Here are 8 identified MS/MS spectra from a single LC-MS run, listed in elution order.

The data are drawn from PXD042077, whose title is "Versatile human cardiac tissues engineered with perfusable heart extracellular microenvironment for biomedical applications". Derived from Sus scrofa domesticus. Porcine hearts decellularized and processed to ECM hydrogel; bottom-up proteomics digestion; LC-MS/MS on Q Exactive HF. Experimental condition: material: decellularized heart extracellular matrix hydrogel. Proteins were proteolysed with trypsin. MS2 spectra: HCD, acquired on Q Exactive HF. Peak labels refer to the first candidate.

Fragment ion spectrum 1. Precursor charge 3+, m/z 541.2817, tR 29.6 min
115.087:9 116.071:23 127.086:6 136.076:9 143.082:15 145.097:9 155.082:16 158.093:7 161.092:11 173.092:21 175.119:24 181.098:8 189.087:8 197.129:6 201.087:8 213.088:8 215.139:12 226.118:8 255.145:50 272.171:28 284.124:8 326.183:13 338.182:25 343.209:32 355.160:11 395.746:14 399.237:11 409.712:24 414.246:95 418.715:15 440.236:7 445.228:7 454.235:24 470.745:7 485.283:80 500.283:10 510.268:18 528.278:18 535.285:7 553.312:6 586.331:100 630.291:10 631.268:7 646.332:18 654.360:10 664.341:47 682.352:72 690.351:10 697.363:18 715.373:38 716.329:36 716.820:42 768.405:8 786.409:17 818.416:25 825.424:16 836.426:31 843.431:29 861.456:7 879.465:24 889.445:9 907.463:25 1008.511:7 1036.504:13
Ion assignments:
m/z 175.12: y1
m/z 272.17: y2
m/z 343.21: y3
m/z 414.25: y4
m/z 485.28: y5
m/z 586.33: y6
m/z 715.37: y7
m/z 786.41: y8
m/z 843.43: y9
m/z 470.75: y10++
m/z 690.35: y14++
m/z 399.24: b3
m/z 528.28: b4
m/z 682.35: b6
m/z 836.43: b8
m/z 418.72: b8++
m/z 907.46: b9
m/z 454.24: b9++
m/z 1036.50: b10
m/z 158.09: y1-NH3
m/z 255.15: y2-NH3
m/z 326.18: y3-NH3
m/z 697.36: y7-H2O
m/z 768.41: y8-H2O
m/z 825.42: y9-H2O
m/z 510.27: b4-H2O
m/z 664.34: b6-H2O
m/z 818.42: b8-H2O
m/z 409.71: b8-H2O++
m/z 889.45: b9-H2O
m/z 445.23: b9-H2O++
m/z 215.14: a2
m/z 500.28: a4
m/z 654.36: a6
m/z 879.47: a9
m/z 1008.51: a10
m/z 115.09: int(AA-CO)
m/z 127.09: int(PG-CO)
m/z 143.08: int(AA)
m/z 145.10: int(TA-CO)
m/z 155.08: int(PG)
m/z 173.09: int(TA)
m/z 201.09: int(AE)
m/z 226.12: int(PGA)
m/z 284.12: int(EPG)
m/z 355.16: int(PGAE)
Best match: ELREPGPGAETAAAPR
Confidence: very strong, 99%
PTMs: none; Formula: C68H112N22O24; Mass error: +0.8 ppm; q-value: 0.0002; Neutral mass: 1620.823 Da

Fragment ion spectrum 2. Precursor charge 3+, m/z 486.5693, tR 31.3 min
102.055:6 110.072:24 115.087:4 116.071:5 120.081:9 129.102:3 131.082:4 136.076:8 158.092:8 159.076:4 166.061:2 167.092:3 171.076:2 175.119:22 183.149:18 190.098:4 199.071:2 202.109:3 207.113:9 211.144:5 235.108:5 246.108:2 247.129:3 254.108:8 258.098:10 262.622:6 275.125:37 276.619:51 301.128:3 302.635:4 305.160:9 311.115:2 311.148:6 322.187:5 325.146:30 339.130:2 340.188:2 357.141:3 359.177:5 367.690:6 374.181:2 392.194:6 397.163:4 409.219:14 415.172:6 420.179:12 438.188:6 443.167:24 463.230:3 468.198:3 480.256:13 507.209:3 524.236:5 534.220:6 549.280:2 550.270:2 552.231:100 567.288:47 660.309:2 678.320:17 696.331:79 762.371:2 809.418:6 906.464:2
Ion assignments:
m/z 175.12: y1
m/z 322.19: y2
m/z 409.22: y3
m/z 480.26: y4
m/z 567.29: y5
m/z 696.33: y6
m/z 809.42: y7
m/z 906.46: y8
m/z 275.13: b2
m/z 438.19: b3
m/z 552.23: b4
m/z 276.62: b4++
m/z 325.15: b5++
m/z 762.37: b6
m/z 158.09: y1-NH3
m/z 305.16: y2-NH3
m/z 392.19: y3-NH3
m/z 463.23: y4-NH3
m/z 549.28: y5-H2O
m/z 678.32: y6-H2O
m/z 420.18: b3-H2O
m/z 534.22: b4-H2O
m/z 247.13: a2
m/z 524.24: a4
m/z 131.08: int(SA-CO)
m/z 159.08: int(SA)
m/z 183.15: int(PL-CO)
m/z 207.11: int(SF-CO)
m/z 211.14: int(PL)
m/z 235.11: int(SF)
m/z 246.11: int(SAS)
m/z 301.13: int(HY)
m/z 340.19: int(PLE)
m/z 415.17: int(HYN)
m/z 102.06: imm E
m/z 110.07: imm H
m/z 120.08: imm F
m/z 136.08: imm Y
Best match: HHYNPLESASFR
Confidence: very strong, 99%
PTMs: none; Formula: C65H92N20O19; Mass error: +0.9 ppm; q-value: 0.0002; Neutral mass: 1456.686 Da

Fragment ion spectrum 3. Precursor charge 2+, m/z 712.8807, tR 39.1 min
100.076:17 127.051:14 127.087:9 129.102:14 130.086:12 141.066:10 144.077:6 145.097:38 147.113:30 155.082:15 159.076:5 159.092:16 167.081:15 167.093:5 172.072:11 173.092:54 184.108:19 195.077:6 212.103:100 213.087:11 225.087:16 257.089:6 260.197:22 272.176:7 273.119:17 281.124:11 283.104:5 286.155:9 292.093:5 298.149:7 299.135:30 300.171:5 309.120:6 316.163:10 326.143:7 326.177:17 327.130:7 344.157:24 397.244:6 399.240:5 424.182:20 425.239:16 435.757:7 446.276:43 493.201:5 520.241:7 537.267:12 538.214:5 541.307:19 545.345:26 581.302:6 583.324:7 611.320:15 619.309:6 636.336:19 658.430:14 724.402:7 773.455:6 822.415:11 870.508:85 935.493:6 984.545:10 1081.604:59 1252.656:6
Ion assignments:
m/z 147.11: y1
m/z 260.20: y2
m/z 446.28: y3
m/z 545.35: y4
m/z 658.43: y5
m/z 773.46: y6
m/z 870.51: y7
m/z 435.76: y7++
m/z 984.55: y8
m/z 1081.60: y9
m/z 541.31: y9++
m/z 173.09: b2
m/z 344.16: b4
m/z 129.10: y1-H2O
m/z 130.09: y1-NH3
m/z 155.08: b2-H2O
m/z 212.10: b3-H2O
m/z 326.14: b4-H2O
m/z 327.13: b4-NH3
m/z 424.18: b5-NH3
m/z 145.10: a2
m/z 316.16: a4
m/z 141.07: int(TG-H2O)
m/z 144.08: int(GN-CO)
m/z 159.08: int(TG)
m/z 172.07: int(GN)
m/z 213.09: int(PD)
m/z 272.18: int(WL-CO)
m/z 273.12: int(TGN)
m/z 286.16: int(VW)
m/z 300.17: int(WL)
m/z 399.24: int(IVW)
m/z 425.24: int(PDIV)
m/z 537.27: int(PNPDI)
m/z 611.32: int(PDIVW)
m/z 636.34: int(PNPDIV)
m/z 724.40: int(PDIVWL)
m/z 159.09: imm W
Best match: ATGNPNPDIVWLK
Confidence: very strong, 99%
PTMs: none; Formula: C65H101N17O19; Mass error: +0.6 ppm; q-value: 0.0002; Neutral mass: 1423.747 Da

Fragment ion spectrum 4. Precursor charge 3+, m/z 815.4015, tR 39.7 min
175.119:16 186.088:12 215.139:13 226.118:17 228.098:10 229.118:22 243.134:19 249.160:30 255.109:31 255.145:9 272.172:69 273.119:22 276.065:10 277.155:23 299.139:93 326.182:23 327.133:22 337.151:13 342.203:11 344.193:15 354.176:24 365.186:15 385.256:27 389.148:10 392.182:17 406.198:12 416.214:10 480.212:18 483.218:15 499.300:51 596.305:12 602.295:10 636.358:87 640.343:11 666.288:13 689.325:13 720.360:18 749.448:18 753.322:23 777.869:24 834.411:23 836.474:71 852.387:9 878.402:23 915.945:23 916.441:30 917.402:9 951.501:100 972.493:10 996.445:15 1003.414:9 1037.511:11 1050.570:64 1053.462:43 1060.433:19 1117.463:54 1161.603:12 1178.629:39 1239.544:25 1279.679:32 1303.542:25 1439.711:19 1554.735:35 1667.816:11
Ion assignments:
m/z 175.12: y1
m/z 272.17: y2
m/z 385.26: y3
m/z 499.30: y4
m/z 636.36: y5
m/z 749.45: y6
m/z 836.47: y7
m/z 951.50: y8
m/z 1050.57: y9
m/z 1178.63: y10
m/z 1279.68: y11
m/z 640.34: y11++
m/z 1439.71: y12
m/z 720.36: y12++
m/z 1554.74: y13
m/z 777.87: y13++
m/z 1667.82: y14
m/z 834.41: y14++
m/z 915.95: y15++
m/z 972.49: y16++
m/z 186.09: b3
m/z 273.12: b4
m/z 255.15: y2-NH3
m/z 1161.60: y10-NH3
m/z 255.11: b4-H2O
m/z 354.18: b5-H2O
m/z 483.22: b6-H2O
m/z 596.31: b7-H2O
m/z 215.14: int(EL-CO)
m/z 229.12: int(VE)
m/z 243.13: int(EL)
m/z 249.16: int(LY-CO)
m/z 276.07: int(DC(+57.02))
m/z 277.16: int(LY)
m/z 342.20: int(VEL)
m/z 389.15: int(LDC(+57.02))
m/z 392.18: int(YLD)
m/z 406.20: int(ELY)
m/z 916.44: y15++ 13C
Best match: GAGSVELYLDC(+57.02)TQVDSIHNLPR
Confidence: very strong, 99%
PTMs: carbamidomethylation on C11; Formula: C104H166N30O36S; Mass error: +1.0 ppm; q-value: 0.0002; Neutral mass: 2443.183 Da
Looks chimeric with: YYWGGSYSWDM(+15.99)AK [z=2] - b2 327.13, y3 365.19, y4 480.21, y5 666.29, y6 753.32, y8 1003.41, y10 1117.46, y11 1303.54

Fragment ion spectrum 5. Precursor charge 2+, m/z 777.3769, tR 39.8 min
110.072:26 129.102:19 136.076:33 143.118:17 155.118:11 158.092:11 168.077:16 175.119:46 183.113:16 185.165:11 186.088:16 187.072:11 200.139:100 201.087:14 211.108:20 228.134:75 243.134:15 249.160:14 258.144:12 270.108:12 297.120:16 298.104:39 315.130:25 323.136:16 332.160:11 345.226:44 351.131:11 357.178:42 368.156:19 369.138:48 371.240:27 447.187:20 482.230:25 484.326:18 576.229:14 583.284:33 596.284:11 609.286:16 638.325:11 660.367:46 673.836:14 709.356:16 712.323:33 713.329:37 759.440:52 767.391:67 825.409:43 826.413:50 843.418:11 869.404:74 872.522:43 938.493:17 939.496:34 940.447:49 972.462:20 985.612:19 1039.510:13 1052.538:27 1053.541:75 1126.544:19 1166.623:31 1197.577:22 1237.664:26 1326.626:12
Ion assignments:
m/z 609.29: y5
m/z 869.40: y7
m/z 940.45: y8
m/z 1039.51: y9
m/z 1126.54: y10
m/z 1197.58: y11
m/z 1326.63: y12
m/z 228.13: b2
m/z 357.18: b3
m/z 129.10: y1-H2O
m/z 211.11: b2-NH3
m/z 200.14: a2
m/z 258.14: int(ASV)
m/z 332.16: int(APY)
m/z 447.19: int(PYAD)
m/z 576.23: int(PYADE)
m/z 136.08: imm Y
Best match: NLEASVAPYADEFK
Confidence: very strong, 99%
PTMs: none; Formula: C70H104N16O24; Mass error: -1.1 ppm; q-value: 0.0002; Neutral mass: 1552.739 Da
Looks chimeric with: QGEALNLLETGYSR [z=2] - y1 175.12, b2 186.09, b3 315.13, y5 583.28, y6 712.32, y7 825.41, y8 938.49, y9 1052.54

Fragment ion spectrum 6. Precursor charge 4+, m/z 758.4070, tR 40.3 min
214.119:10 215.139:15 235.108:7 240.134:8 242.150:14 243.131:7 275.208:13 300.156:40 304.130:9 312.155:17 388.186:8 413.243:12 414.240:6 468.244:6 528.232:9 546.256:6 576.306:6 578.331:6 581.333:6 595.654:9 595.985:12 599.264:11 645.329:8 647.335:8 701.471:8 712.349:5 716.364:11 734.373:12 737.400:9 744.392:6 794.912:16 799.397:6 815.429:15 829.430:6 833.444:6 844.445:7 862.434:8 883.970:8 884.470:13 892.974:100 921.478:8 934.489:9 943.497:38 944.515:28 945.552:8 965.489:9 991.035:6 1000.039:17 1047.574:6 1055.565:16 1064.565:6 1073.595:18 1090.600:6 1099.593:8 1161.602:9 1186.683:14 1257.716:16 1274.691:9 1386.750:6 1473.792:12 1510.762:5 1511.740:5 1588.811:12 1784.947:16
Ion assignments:
m/z 275.21: y2
m/z 701.47: y6
m/z 1073.60: y9
m/z 1186.68: y10
m/z 1257.72: y11
m/z 1386.75: y12
m/z 1473.79: y13
m/z 737.40: y13++
m/z 1588.81: y14
m/z 794.91: y14++
m/z 844.45: y15++
m/z 1784.95: y16
m/z 892.97: y16++
m/z 595.65: y16+++
m/z 943.50: y17++
m/z 1000.04: y18++
m/z 1099.59: y20++
m/z 300.16: b3
m/z 413.24: b4
m/z 576.31: b5
m/z 647.34: b6
m/z 734.37: b7
m/z 833.44: b8
m/z 883.97: y16-H2O++
m/z 884.47: y16-NH3++
m/z 934.49: y17-H2O++
m/z 991.04: y18-H2O++
m/z 1090.60: y20-H2O++
m/z 716.36: b7-H2O
m/z 815.43: b8-H2O
m/z 215.14: int(LT)
m/z 235.11: int(YA)
m/z 242.15: int(QL)
m/z 312.16: int(PVD)
m/z 528.23: int(PVDSE)
m/z 599.26: int(PVDSEA)
m/z 595.99: y16+++ 13C
Best match: AVEIYASVAQLTPVDSEALENEANKIKK
Confidence: very strong, 99%
PTMs: none; Formula: C133H220N34O46; Mass error: +2.2 ppm; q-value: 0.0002; Neutral mass: 3029.599 Da

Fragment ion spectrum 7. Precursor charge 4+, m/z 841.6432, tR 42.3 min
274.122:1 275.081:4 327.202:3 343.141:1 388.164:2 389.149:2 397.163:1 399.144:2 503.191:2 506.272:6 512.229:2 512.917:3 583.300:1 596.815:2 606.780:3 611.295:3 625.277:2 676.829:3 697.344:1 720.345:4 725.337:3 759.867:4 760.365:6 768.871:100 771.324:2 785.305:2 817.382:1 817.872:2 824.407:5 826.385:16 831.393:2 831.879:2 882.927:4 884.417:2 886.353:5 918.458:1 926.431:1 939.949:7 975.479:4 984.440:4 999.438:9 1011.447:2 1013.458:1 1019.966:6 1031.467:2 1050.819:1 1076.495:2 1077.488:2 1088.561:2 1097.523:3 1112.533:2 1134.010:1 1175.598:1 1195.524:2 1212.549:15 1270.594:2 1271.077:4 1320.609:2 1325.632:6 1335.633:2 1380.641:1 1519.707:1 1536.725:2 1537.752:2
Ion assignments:
m/z 506.27: y4
m/z 596.82: y10++
m/z 676.83: y11++
m/z 720.35: y12++
m/z 1536.73: y13
m/z 768.87: y13++
m/z 512.92: y13+++
m/z 826.39: y14++
m/z 882.93: y15++
m/z 939.95: y16++
m/z 1019.97: y17++
m/z 1134.01: y19++
m/z 1050.82: y26+++
m/z 327.20: b3
m/z 725.34: b6
m/z 824.41: b7
m/z 984.44: b8
m/z 1097.52: b9
m/z 1212.55: b10
m/z 606.78: b10++
m/z 1325.63: b11
m/z 918.46: y7-NH3
m/z 975.48: y8-NH3
m/z 1088.56: y9-NH3
m/z 1175.60: y10-NH3
m/z 1335.63: y11-NH3
m/z 1519.71: y13-NH3
m/z 759.87: y13-H2O++
m/z 760.37: y13-NH3++
m/z 817.38: y14-H2O++
m/z 817.87: y14-NH3++
m/z 1011.45: y17-NH3++
m/z 1195.52: b10-NH3
m/z 697.34: a6
m/z 274.12: int(C(+57.02)L)
m/z 275.08: int(C(+57.02)N)
m/z 388.16: int(IC(+57.02)N)
m/z 389.15: int(C(+57.02)LD)
m/z 397.16: int(C(+57.02)HV)
m/z 399.14: int(TC(+57.02)H)
m/z 503.19: int(DIC(+57.02)N)
m/z 512.23: int(LTC(+57.02)H)
Best match: NVLTC(+57.02)HVC(+57.02)LDIC(+57.02)NIDPSC(+57.02)SLGSWRPSFR
Confidence: very strong, 99%
PTMs: carbamidomethylation on C5, carbamidomethylation on C8, carbamidomethylation on C12 and carbamidomethylation on C18; Formula: C142H223N43O44S4; Mass error: +0.6 ppm; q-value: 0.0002; Neutral mass: 3362.544 Da

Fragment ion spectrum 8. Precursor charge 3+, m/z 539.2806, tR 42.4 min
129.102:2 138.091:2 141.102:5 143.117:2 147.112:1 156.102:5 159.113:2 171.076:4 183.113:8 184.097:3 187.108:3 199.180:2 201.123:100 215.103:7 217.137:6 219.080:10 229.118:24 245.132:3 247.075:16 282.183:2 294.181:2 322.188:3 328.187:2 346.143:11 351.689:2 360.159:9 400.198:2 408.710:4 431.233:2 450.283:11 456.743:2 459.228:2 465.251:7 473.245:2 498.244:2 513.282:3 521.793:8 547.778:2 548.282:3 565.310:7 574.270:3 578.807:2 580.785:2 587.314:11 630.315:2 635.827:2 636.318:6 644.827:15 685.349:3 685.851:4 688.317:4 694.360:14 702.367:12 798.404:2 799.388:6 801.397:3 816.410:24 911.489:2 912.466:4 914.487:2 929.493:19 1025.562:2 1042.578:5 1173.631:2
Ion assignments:
m/z 147.11: y1
m/z 294.18: y2
m/z 450.28: y3
m/z 565.31: y4
m/z 702.37: y5
m/z 351.69: y5++
m/z 816.41: y6
m/z 408.71: y6++
m/z 929.49: y7
m/z 465.25: y7++
m/z 1042.58: y8
m/z 521.79: y8++
m/z 587.31: y9++
m/z 644.83: y10++
m/z 694.36: y11++
m/z 229.12: b2
m/z 328.19: b3
m/z 129.10: y1-H2O
m/z 548.28: y4-NH3
m/z 798.40: y6-H2O
m/z 799.39: y6-NH3
m/z 400.20: y6-NH3++
m/z 911.49: y7-H2O
m/z 912.47: y7-NH3
m/z 456.74: y7-NH3++
m/z 1025.56: y8-NH3
m/z 513.28: y8-NH3++
m/z 635.83: y10-H2O++
m/z 636.32: y10-NH3++
m/z 685.85: y11-NH3++
m/z 201.12: a2
m/z 187.11: int(VD-CO)
m/z 215.10: int(VD)
m/z 217.14: int(ML-CO)
m/z 219.08: int(DM-CO)
m/z 245.13: int(ML)
m/z 247.08: int(DM)
m/z 346.14: int(VDM)
m/z 360.16: int(DML)
m/z 459.23: int(LVDM)
m/z 473.25: int(DMLL)
Best match: DLVDMLLNHDRFK
Confidence: very strong, 99%
PTMs: none; Formula: C71H114N20O21S; Mass error: +0.7 ppm; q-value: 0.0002; Neutral mass: 1614.820 Da